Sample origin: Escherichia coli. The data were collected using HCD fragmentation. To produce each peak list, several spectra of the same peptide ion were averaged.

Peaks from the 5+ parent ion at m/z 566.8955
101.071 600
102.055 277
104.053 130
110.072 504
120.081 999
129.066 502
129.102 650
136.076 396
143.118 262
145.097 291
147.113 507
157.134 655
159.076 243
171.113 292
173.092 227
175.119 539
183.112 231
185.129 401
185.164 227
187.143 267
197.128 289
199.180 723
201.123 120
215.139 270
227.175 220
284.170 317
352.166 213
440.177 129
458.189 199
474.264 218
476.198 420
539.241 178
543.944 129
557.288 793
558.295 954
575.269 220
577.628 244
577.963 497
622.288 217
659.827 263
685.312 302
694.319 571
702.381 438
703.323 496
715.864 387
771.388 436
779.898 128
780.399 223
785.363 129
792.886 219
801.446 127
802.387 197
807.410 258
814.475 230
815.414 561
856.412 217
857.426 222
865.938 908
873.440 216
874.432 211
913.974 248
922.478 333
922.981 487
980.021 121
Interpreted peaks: 147.113 y(1) | 284.170 y(2) | 659.827 y(11)²⁺ | 780.399 y(13)²⁺ | 577.963 y(15)³⁺ | 922.981 y(16)²⁺ | 159.076 b(2) | 476.198 b(5) | 575.269 b(6) | 703.323 b(7) | 802.387 b(8) | 873.440 b(9) | 129.102 y(1)-H2O | 807.410 y(7)-H2O | 771.388 y(13)-H2O²⁺ | 857.426 y(15)-H2O²⁺ | 913.974 y(16)-H2O²⁺ | 458.189 b(5)-H2O | 685.312 b(7)-H2O | 785.363 b(8)-NH3 | 856.412 b(9)-NH3 | 874.432 b(17)-NH3²⁺ | 101.071 Q immonium | 102.055 E immonium | 110.072 H immonium | 120.081 F immonium
Top candidate: TGSTEVQVALLTAQIN[Deamidated]HLQGHFAEHK, 0.85
Chemical formula: C124H196N36O40
Calculated monoisotopic mass: 2829.4410 Da
Share of listed intensity explained: 42%
Protein match: Small ribosomal subunit protein uS15 (rpsO, P0ADZ4)
Organism: Escherichia coli